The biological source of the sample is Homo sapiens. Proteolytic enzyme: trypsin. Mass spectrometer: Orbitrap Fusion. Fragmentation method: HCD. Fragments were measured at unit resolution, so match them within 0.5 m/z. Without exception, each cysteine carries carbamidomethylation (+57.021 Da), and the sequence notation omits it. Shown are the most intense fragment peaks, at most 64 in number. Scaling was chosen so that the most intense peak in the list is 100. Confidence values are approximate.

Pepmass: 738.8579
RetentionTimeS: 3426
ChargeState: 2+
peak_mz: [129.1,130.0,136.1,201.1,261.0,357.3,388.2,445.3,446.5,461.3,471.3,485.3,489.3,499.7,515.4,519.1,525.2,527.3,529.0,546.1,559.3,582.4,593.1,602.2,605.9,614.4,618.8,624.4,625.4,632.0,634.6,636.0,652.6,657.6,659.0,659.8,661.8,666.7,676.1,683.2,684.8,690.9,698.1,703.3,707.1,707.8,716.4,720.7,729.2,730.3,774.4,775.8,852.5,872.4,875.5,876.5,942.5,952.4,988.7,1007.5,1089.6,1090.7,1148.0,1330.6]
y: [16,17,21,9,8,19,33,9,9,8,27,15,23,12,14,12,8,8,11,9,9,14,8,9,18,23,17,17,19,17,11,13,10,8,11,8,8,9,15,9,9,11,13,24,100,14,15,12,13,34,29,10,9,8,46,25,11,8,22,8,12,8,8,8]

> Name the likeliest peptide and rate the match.
[Gln->pyro-Glu]-QEM[Oxidation]TLTCEKPIK
Estimated confidence: high, 99%

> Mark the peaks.
129.1: y1-H2O
130.0: y1-NH3
357.3: y3
388.2: b3
461.3: a4
471.3: b4-H2O
485.3: y4
489.3: b4
602.2: b5
614.4: y5
618.8: y10 2+
703.3: b6
730.3: precursor-H2O 2+
774.4: y6
875.5: y7
876.5: y7 iso1
988.7: y8
1089.6: y9
1090.7: y9 iso1
1330.6: b11

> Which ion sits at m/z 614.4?
Identity of m/z 614.4: y5 - the last 5 residues (EKPIK), charge 1+.

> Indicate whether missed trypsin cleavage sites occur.
Count: 0.